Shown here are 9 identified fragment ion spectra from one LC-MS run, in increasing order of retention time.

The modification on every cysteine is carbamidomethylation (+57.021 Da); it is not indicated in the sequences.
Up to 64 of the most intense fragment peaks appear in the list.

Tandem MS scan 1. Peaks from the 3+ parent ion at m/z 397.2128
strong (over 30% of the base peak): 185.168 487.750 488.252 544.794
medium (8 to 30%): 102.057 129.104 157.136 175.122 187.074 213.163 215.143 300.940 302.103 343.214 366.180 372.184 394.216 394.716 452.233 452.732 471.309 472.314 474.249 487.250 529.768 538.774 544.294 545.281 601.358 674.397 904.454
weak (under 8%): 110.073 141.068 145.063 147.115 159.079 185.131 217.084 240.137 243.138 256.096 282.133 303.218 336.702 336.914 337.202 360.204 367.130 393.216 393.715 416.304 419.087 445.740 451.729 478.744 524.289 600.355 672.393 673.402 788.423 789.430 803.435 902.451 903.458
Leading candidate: IEGSEEEIRK, probability 0.90
Molecular formula: C49H84N14O20
Peak assignments: 529.768 = y9-H2O^2+; 474.249 = y8^2+; 674.397 = y5; 215.143 = a2; 129.104 = y1-H2O; 538.774 = y9^2+; 102.057 = E immonium; 416.304 = y3; 445.740 = y7^2+; 243.138 = b2; 803.435 = y6; 303.218 = y2; 393.216 = y6-H2O^2+; 147.115 = y1

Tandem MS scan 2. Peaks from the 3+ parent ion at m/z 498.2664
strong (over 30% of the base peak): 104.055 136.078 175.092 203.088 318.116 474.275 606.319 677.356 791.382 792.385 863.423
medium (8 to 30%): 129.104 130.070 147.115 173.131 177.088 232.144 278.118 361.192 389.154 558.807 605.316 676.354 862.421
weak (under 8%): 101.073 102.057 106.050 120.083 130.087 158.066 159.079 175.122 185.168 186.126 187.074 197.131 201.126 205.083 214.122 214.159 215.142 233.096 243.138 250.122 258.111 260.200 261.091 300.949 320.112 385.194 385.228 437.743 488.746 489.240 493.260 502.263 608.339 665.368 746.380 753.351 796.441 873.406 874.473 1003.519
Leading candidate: YNVLEKENNELK, probability 0.90
Molecular formula: C65H105N17O23
Peak assignments: 136.078 = Y immonium; 129.104 = y1-H2O; 278.118 = b2; 147.115 = y1; 558.807 = y9^2+; 746.380 = y6; 608.339 = y10^2+; 260.200 = y2; 665.368 = y11^2+; 1003.519 = y8; 493.260 = y8-H2O^2+; 130.087 = y1-NH3; 437.743 = y7^2+; 874.473 = y7; 502.263 = y8^2+; 102.057 = E immonium; 261.091 = b2-NH3; 250.122 = a2
Likely interfering peptide: MADAMIEGR (2+, m/z 497.24): 175.122 = y1; 203.088 = b2; 232.144 = y2; 318.116 = b3; 389.154 = b4; 474.275 = y4; 605.316 = y5; 676.354 = y6; 791.382 = y7; 862.421 = y8

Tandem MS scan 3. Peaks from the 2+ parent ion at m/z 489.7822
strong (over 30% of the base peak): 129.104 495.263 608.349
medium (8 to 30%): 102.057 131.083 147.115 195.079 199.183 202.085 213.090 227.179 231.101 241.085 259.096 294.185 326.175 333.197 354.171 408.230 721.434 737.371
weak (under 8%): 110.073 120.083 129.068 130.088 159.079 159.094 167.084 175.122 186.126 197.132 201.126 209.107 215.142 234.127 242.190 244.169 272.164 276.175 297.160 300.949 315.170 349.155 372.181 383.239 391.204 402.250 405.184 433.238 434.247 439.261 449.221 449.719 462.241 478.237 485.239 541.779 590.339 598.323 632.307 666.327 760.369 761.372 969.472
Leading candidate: LKAAFDWK, probability 0.90
Molecular formula: C48H71N11O11
Peak assignments: 129.104 = y1-H2O; 737.371 = y6; 147.115 = y1; 333.197 = y2; 120.083 = F immonium; 315.170 = b6-NH3^2+; 130.088 = y1-NH3; 433.238 = y7^2+; 159.094 = W immonium; 242.190 = b2
Likely interfering peptide: SALLIAHQDDINR (3+, m/z 489.27): 159.079 = b2; 175.122 = y1; 272.164 = b3; 402.250 = y3; 632.307 = y5; 760.369 = y6

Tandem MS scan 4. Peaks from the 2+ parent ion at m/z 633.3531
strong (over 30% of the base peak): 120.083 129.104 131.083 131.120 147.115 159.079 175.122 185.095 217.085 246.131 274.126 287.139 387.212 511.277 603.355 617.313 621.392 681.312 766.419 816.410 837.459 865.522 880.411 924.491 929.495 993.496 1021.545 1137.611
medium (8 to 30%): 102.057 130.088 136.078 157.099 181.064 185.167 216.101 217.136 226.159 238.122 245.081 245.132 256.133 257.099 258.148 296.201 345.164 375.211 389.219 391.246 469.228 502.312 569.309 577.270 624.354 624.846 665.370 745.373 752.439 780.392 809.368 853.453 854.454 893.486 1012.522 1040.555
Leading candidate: KPFIDYLNQK, probability 0.90
Molecular formula: C60H92N14O16
Peak assignments: 129.104 = y1-H2O; 147.115 = y1; 120.083 = F immonium; 1137.611 = y9; 258.148 = y2-NH3; 624.354 = p-H2O^2+; 569.309 = y9^2+; 624.846 = p-NH3^2+; 1040.555 = y8; 130.088 = y1-NH3; 136.078 = Y immonium; 226.159 = b2; 665.370 = y5; 893.486 = y7; 389.219 = y3
Likely interfering peptide: ICLAQPDM(+15.99)FR (2+, m/z 633.81): 175.122 = y1; 274.126 = b2; 387.212 = b3; 469.228 = y3; 681.312 = y5; 809.368 = y6; 880.411 = y7; 993.496 = y8

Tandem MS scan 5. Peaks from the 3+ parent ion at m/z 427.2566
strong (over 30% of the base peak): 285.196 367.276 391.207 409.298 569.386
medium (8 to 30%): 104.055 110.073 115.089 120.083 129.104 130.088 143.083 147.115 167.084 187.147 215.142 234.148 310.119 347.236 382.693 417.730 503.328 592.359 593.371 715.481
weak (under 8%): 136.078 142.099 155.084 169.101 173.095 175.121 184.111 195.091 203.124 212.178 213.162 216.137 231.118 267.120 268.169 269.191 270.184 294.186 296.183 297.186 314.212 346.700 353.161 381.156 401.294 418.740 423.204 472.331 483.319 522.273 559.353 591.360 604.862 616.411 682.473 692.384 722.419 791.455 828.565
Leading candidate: AADGHIVLGVLSK, probability 0.99
Molecular formula: C57H98N16O17
Peak assignments: 115.089 = a2; 215.142 = y4-NH3^2+; 129.104 = y1-H2O; 147.115 = y1; 310.119 = internal DGH; 234.148 = y2; 715.481 = y7; 110.073 = H immonium; 143.083 = b2; 130.088 = y1-NH3; 417.730 = b9^2+; 347.236 = y3; 503.328 = y5; 423.204 = internal DGHI; 604.862 = y12^2+; 828.565 = y8; 616.411 = y6; 270.184 = internal VLG; 483.319 = y9^2+; 216.137 = y2-H2O; 381.156 = internal ADGH

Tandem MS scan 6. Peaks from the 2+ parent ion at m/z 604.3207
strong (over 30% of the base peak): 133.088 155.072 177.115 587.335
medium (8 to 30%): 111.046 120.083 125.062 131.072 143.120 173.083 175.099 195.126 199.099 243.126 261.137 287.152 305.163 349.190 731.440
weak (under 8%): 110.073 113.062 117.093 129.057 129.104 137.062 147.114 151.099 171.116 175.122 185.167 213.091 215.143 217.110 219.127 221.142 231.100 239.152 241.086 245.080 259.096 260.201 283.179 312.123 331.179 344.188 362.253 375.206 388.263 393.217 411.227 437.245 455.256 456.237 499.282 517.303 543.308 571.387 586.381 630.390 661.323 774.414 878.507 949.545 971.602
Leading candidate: EEAFTLEQLK, probability 0.90
Molecular formula: C54H86N12O19
Peak assignments: 120.083 = F immonium; 731.440 = y6; 630.390 = y5; 231.100 = a2; 259.096 = b2; 949.545 = y8; 878.507 = y7; 517.303 = y4; 147.114 = y1; 312.123 = b3-H2O; 129.104 = y1-H2O; 241.086 = b2-H2O; 260.201 = y2; 388.263 = y3

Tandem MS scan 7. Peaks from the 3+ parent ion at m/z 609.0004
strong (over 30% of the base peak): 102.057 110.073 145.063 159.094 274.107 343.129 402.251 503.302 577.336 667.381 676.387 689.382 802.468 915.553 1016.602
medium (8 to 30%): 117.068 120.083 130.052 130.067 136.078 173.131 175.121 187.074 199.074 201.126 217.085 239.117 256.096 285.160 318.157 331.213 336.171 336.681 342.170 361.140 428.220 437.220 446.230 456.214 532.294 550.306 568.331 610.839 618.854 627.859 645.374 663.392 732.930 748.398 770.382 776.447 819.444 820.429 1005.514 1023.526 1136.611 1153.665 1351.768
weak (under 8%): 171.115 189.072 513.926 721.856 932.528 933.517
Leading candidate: SGESIPTHTLIWTAGVR, probability 0.99
Molecular formula: C81H129N23O25
Peak assignments: 676.387 = y12^2+; 689.382 = y6; 503.302 = y5; 145.063 = b2; 802.468 = y7; 667.381 = y12-H2O^2+; 274.107 = b3; 1016.602 = y9; 343.129 = b4-H2O; 577.336 = y10^2+; 102.057 = E immonium; 159.094 = W immonium; 402.251 = y4; 915.553 = y8; 110.073 = H immonium; 568.331 = y10-H2O^2+; 117.068 = a2; 361.140 = b4; 550.306 = internal PTHTL; 331.213 = y3; 175.121 = y1; 456.214 = b5-H2O; 187.074 = internal GE; 663.392 = internal PTHTLI; 173.131 = internal SI-CO; 256.096 = b3-H2O; 437.220 = internal PTHT; 776.447 = y14^2+; 217.085 = internal ES; 1023.526 = b10; 732.930 = y13^2+; 1136.611 = b11; 199.074 = internal ES-H2O; 239.117 = internal TH; 336.681 = y6-NH3^2+; 1351.768 = y12; 627.859 = y11^2+; 336.171 = internal PTH; 1153.665 = y10; 618.854 = y11-H2O^2+; 201.126 = internal SI; 1005.514 = b10-H2O

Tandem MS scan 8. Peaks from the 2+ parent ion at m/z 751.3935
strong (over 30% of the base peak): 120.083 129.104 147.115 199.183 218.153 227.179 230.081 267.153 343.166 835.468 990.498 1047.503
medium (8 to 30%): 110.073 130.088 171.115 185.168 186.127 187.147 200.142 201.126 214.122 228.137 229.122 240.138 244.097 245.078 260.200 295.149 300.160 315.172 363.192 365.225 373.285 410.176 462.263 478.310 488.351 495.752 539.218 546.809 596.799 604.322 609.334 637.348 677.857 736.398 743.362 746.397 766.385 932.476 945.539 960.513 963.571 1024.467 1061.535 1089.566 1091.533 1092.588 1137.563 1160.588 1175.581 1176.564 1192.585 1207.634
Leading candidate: FFDEKVEELFAK, probability 0.99
Molecular formula: C72H104N14O21
Peak assignments: 120.083 = F immonium; 147.115 = y1; 129.104 = y1-H2O; 267.153 = a2; 218.153 = y2; 835.468 = y7; 1207.634 = y10; 130.088 = y1-NH3; 677.857 = y11^2+; 604.322 = y10^2+; 410.176 = b3; 736.398 = y6; 365.225 = y3; 295.149 = b2; 963.571 = y8; 478.310 = y4; 1137.563 = b9; 201.126 = y2-NH3; 200.142 = y2-H2O; 766.385 = b6; 539.218 = b4; 546.809 = y9^2+; 1024.467 = b8; 229.122 = internal VE; 245.078 = internal DE

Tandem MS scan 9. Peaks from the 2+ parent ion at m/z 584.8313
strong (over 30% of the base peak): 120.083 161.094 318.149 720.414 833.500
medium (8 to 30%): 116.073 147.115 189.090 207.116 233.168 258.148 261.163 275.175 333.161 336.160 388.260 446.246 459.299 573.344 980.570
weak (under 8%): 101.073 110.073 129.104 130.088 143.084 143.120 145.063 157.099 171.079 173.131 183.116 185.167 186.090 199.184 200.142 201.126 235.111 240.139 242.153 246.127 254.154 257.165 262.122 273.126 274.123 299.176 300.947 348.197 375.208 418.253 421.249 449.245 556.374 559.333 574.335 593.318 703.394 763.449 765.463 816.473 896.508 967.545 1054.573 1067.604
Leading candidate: TSFLFNALQK, probability 0.99
Molecular formula: C55H85N13O15
Peak assignments: 120.083 = F immonium; 720.414 = y6; 318.149 = b3-H2O; 161.094 = a2; 833.500 = y7; 233.168 = internal FL-CO; 189.090 = b2; 980.570 = y8; 573.344 = y5; 336.160 = b3; 275.175 = y2; 147.115 = y1; 261.163 = internal FL; 258.148 = y2-NH3; 333.161 = internal FNA; 459.299 = y4; 446.246 = internal LFNA; 207.116 = internal SF-CO; 388.260 = y3; 171.079 = b2-H2O; 129.104 = y1-H2O; 130.088 = y1-NH3; 257.165 = y2-H2O; 235.111 = internal SF; 262.122 = internal FN; 299.176 = internal NAL; 242.153 = internal LQ; 703.394 = y6-NH3; 186.090 = internal NA; 449.245 = b4; 375.208 = internal LFN; 1067.604 = y9; 101.073 = Q immonium; 421.249 = a4; 816.473 = y7-NH3; 348.197 = internal SFL

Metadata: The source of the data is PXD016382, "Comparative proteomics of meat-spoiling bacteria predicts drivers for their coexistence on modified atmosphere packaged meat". The sample: material: bacterial cells; medium: meat simulation medium; time: exponential growth phase. Peptides were produced with trypsin as the protease. Mass spectrometer: Q Exactive HF-X. Fragmentation method: HCD.